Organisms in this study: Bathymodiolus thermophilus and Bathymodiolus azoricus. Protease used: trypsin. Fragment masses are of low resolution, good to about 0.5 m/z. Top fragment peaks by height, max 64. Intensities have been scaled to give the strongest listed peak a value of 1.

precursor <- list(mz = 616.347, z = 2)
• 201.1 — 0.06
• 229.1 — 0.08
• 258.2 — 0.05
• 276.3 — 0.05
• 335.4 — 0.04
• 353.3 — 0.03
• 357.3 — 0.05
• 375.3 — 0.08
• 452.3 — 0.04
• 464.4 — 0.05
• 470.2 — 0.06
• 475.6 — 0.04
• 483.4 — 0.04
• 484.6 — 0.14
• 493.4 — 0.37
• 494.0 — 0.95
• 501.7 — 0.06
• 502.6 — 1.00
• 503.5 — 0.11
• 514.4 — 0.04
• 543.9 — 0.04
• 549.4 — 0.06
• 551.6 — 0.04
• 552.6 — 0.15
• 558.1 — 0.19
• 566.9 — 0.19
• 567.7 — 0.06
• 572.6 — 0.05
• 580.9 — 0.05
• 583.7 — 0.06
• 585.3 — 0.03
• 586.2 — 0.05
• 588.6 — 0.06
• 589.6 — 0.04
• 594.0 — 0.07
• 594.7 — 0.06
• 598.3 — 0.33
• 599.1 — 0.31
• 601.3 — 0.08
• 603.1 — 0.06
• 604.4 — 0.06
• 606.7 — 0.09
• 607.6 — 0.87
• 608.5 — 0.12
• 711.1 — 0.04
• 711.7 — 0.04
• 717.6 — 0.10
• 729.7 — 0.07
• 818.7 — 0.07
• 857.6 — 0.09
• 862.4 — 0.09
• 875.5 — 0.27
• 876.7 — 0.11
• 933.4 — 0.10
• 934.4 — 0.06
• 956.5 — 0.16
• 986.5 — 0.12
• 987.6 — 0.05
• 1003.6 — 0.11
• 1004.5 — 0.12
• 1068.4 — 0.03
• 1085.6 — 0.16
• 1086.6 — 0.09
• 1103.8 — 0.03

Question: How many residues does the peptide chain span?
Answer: 11 amino acid residues.

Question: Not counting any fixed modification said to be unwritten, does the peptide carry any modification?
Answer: No, none.

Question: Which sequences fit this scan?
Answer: VEQGTTLKVEK
Match confidence: high
Close rivals: none found

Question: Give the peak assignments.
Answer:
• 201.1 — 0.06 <a2>
• 229.1 — 0.08 <b2>
• 258.2 — 0.05 <y2-H2O>
• 276.3 — 0.05 <y2>
• 335.4 — 0.04 <unassigned>
• 353.3 — 0.03 <unassigned>
• 357.3 — 0.05 <unassigned>
• 375.3 — 0.08 <y3>
• 452.3 — 0.04 <unassigned>
• 464.4 — 0.05 <unassigned>
• 470.2 — 0.06 <unassigned>
• 475.6 — 0.04 <unassigned>
• 483.4 — 0.04 <unassigned>
• 484.6 — 0.14 <unassigned>
• 493.4 — 0.37 <y9-H2O^2>
• 494.0 — 0.95 <unassigned>
• 501.7 — 0.06 <unassigned>
• 502.6 — 1.00 <y9^2>
• 503.5 — 0.11 <unassigned>
• 514.4 — 0.04 <unassigned>
• 543.9 — 0.04 <unassigned>
• 549.4 — 0.06 <unassigned>
• 551.6 — 0.04 <unassigned>
• 552.6 — 0.15 <unassigned>
• 558.1 — 0.19 <y10-H2O^2>
• 566.9 — 0.19 <y10^2>
• 567.7 — 0.06 <unassigned>
• 572.6 — 0.05 <unassigned>
• 580.9 — 0.05 <unassigned>
• 583.7 — 0.06 <unassigned>
• 585.3 — 0.03 <unassigned>
• 586.2 — 0.05 <unassigned>
• 588.6 — 0.06 <unassigned>
• 589.6 — 0.04 <unassigned>
• 594.0 — 0.07 <unassigned>
• 594.7 — 0.06 <unassigned>
• 598.3 — 0.33 <b6-H2O>
• 599.1 — 0.31 <unassigned>
• 601.3 — 0.08 <unassigned>
• 603.1 — 0.06 <unassigned>
• 604.4 — 0.06 <unassigned>
• 606.7 — 0.09 <unassigned>
• 607.6 — 0.87 <parent-H2O^2>
• 608.5 — 0.12 <unassigned>
• 711.1 — 0.04 <unassigned>
• 711.7 — 0.04 <unassigned>
• 717.6 — 0.10 <y6>
• 729.7 — 0.07 <unassigned>
• 818.7 — 0.07 <y7>
• 857.6 — 0.09 <b8>
• 862.4 — 0.09 <unassigned>
• 875.5 — 0.27 <y8>
• 876.7 — 0.11 <y8 isotope>
• 933.4 — 0.10 <unassigned>
• 934.4 — 0.06 <unassigned>
• 956.5 — 0.16 <b9>
• 986.5 — 0.12 <y9-NH3>
• 987.6 — 0.05 <y9-NH3 isotope>
• 1003.6 — 0.11 <y9>
• 1004.5 — 0.12 <unassigned>
• 1068.4 — 0.03 <unassigned>
• 1085.6 — 0.16 <b10>
• 1086.6 — 0.09 <b10 isotope>
• 1103.8 — 0.03 <unassigned>

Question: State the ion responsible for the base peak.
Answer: The signal at m/z 502.6 is annotated y9^2: the last 9 residues (QGTTLKVEK), charge 2+.

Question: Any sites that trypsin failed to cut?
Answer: The sequence shows 1: after K8.

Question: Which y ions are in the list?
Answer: y2, y3, y6, y7, y8, y9 and y10.

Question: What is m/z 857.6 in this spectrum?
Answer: The identity of the m/z 857.6 peak is b8: the first 8 residues (VEQGTTLK), charge 1+.